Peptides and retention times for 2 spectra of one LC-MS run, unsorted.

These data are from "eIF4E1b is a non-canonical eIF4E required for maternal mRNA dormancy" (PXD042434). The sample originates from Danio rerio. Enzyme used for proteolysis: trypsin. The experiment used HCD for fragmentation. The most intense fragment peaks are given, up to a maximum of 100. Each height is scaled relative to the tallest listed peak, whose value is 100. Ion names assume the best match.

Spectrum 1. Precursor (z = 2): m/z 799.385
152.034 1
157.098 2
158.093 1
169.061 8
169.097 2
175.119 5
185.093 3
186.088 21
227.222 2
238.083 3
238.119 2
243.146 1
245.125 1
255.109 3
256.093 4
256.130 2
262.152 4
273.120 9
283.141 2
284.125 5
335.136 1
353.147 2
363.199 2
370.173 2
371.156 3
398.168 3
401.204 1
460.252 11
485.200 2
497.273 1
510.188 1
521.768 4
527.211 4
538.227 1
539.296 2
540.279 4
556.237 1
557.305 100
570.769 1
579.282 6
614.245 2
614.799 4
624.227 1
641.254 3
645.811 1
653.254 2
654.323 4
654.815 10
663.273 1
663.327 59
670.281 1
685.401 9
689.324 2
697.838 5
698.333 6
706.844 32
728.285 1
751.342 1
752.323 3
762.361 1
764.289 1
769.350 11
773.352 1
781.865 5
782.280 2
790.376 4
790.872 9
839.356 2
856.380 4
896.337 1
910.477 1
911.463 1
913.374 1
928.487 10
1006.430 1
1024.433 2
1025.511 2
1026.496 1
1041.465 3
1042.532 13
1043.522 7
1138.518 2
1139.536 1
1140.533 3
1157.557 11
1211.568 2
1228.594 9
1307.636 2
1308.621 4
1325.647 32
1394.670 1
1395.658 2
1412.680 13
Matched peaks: 175.119 -> y1; 262.152 -> y2; 363.199 -> y3; 460.252 -> y4; 557.305 -> y5; 685.401 -> y6; 928.487 -> y8; 1042.532 -> y9; 521.768 -> y9^2; 1157.557 -> y10; 579.282 -> y10^2; 1228.594 -> y11; 614.799 -> y11^2; 1325.647 -> y12; 663.327 -> y12^2; 1412.680 -> y13; 706.844 -> y13^2; 186.088 -> b2; 273.120 -> b3; 370.173 -> b4; 556.237 -> b6; 670.281 -> b7; 913.374 -> b9; 1041.465 -> b10; 1138.518 -> b11; 539.296 -> y5-H2O; 540.279 -> y5-NH3; 910.477 -> y8-H2O; 911.463 -> y8-NH3; 1025.511 -> y9-NH3; 1140.533 -> y10-NH3; 570.769 -> y10-NH3^2; 1211.568 -> y11-NH3; 1307.636 -> y12-H2O; 1308.621 -> y12-NH3; 654.323 -> y12-H2O^2; 654.815 -> y12-NH3^2; 1394.670 -> y13-H2O; 1395.658 -> y13-NH3; 697.838 -> y13-H2O^2; 698.333 -> y13-NH3^2; 762.361 -> y14-NH3^2; 169.061 -> b2-NH3; 255.109 -> b3-H2O; 256.093 -> b3-NH3; 353.147 -> b4-NH3; 538.227 -> b6-H2O; 653.254 -> b7-NH3; 896.337 -> b9-NH3; 1024.433 -> b10-NH3; 158.093 -> a2; 245.125 -> a3; 790.376 -> prec-H2O^2; 790.872 -> prec-NH3^2; 157.098 -> SP-CO internal; 169.097 -> PA internal; 185.093 -> SP internal; 238.119 -> SPA-H2O internal; 243.146 -> NK internal; 256.130 -> SPA internal; 284.125 -> PAN(deam) internal; 371.156 -> SPAN(deam) internal; 398.168 -> PAN(deam)N internal; 527.211 -> PAN(deam)NE internal; 641.254 -> PAN(deam)NEN internal
Potential peptides:
1) GQSPAN(deam)NENKPPTSR 0.98
RT (min): 15.1

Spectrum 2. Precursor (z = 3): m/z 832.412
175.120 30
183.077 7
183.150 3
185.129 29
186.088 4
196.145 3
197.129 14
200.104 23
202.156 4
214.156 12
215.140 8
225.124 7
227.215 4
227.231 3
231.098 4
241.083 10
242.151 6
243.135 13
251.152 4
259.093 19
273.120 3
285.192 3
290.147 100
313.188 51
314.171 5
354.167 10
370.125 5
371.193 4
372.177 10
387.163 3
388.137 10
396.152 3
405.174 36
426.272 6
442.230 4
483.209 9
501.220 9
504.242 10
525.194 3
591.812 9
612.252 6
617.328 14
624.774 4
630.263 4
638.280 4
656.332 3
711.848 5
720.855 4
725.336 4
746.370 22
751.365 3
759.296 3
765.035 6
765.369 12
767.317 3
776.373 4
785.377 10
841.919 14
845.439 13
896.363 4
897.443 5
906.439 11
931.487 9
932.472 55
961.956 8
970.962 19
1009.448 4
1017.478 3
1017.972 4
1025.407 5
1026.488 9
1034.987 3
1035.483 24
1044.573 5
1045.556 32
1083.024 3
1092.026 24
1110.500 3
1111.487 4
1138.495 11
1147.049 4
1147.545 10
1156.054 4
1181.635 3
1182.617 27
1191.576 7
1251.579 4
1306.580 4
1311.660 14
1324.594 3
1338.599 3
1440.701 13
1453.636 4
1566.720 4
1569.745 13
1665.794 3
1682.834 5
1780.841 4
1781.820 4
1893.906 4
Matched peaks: 175.120 -> y1; 290.147 -> y2; 405.174 -> y3; 504.242 -> y4; 617.328 -> y5; 746.370 -> y6; 845.439 -> y7; 932.472 -> y8; 1045.556 -> y9; 1182.617 -> y10; 591.812 -> y10^2; 1311.660 -> y11; 656.332 -> y11^2; 1440.701 -> y12; 720.855 -> y12^2; 1569.745 -> y13; 785.377 -> y13^2; 1682.834 -> y14; 841.919 -> y14^2; 906.439 -> y15^2; 970.962 -> y16^2; 1035.483 -> y17^2; 1092.026 -> y18^2; 1156.054 -> y19^2; 1191.576 -> y20^2; 185.129 -> b2; 313.188 -> b3; 426.272 -> b4; 273.120 -> y2-NH3; 387.163 -> y3-H2O; 711.848 -> y12-H2O^2; 776.373 -> y13-H2O^2; 1665.794 -> y14-NH3; 897.443 -> y15-H2O^2; 961.956 -> y16-H2O^2; 1083.024 -> y18-H2O^2; 1147.049 -> y19-H2O^2; 1147.545 -> y19-NH3^2; 285.192 -> a3; 200.104 -> AQ internal; 214.156 -> QL-CO internal; 215.140 -> LE-CO internal; 225.124 -> LE-H2O internal; 231.098 -> EE-CO internal; 241.083 -> EE-H2O internal; 242.151 -> QL internal; 243.135 -> LE internal; 251.152 -> HL internal; 259.093 -> EE internal; 354.167 -> LEE-H2O internal; 370.125 -> EEE-H2O internal; 371.193 -> QLE internal; 372.177 -> LEE internal; 388.137 -> EEE internal; 396.152 -> EEH internal; 442.230 -> AQLE internal; 501.220 -> LEEE internal; 525.194 -> EEEH internal
Potential peptides:
1) IAQLEEELEEEHLSVELVN(deam)DR 0.99
RT (min): 97.0